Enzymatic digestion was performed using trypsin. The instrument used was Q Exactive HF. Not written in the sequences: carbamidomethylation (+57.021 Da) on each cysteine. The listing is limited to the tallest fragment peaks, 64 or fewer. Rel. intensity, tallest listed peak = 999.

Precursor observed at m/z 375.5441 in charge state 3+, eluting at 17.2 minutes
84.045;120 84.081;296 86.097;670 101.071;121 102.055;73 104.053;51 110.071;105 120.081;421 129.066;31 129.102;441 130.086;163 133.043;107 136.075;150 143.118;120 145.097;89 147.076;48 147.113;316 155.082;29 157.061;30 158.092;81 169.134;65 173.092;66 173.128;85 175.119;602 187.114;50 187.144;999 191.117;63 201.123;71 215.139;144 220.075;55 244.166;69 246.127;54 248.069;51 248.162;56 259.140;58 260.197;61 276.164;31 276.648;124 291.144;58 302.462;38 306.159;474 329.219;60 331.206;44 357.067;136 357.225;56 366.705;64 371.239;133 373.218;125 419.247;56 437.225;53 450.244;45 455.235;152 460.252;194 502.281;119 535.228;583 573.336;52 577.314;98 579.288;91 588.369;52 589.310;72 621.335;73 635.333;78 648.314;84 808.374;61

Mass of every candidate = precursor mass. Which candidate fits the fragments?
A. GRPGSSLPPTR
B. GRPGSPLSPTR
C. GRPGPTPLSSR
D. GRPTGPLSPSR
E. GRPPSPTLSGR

B

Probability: 99%
Ion assignments:
m/z 86.097: imm. L/I
m/z 158.092: y1-NH3
m/z 175.119: y1
m/z 187.114: y3 2+
m/z 259.140: y2-NH3
m/z 276.164: y2
m/z 276.648: b6 2+
m/z 373.218: y3
m/z 437.225: b5-H2O
m/z 455.235: b5
m/z 460.252: y4
m/z 573.336: y5